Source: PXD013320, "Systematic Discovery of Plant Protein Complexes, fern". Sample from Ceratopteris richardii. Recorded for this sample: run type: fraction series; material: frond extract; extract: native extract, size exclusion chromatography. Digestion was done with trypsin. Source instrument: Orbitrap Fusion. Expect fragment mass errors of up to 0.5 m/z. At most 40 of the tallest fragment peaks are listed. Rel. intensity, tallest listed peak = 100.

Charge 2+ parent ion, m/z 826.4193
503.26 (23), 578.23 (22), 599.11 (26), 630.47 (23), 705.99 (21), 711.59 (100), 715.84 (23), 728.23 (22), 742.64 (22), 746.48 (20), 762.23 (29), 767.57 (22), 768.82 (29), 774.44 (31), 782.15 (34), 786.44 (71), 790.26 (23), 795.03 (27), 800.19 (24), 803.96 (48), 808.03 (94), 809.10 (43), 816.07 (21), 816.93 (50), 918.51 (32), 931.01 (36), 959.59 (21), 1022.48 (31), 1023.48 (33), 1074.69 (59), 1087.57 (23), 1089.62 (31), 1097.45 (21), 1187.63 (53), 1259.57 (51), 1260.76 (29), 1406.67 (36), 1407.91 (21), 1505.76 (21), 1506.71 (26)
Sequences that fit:
1. DDAYLDRPALEFVK 0.99
Modified residues: none
Mass error: -0.8 ppm
Species: Ceratopteris richardii
Observed mass: 1650.824 Da
Residues whose order the peaks leave open: A3-Y4, R7-E11
Annotated peaks:
b5	578.23
b11(2+)	630.47
y12(2+)	711.59
y13(2+)	768.82
prec-H2O(2+)	816.93
y8	959.59
y9	1074.69
y10	1187.63
b11	1259.57
b11 isotope	1260.76
b12	1406.67
b13	1505.76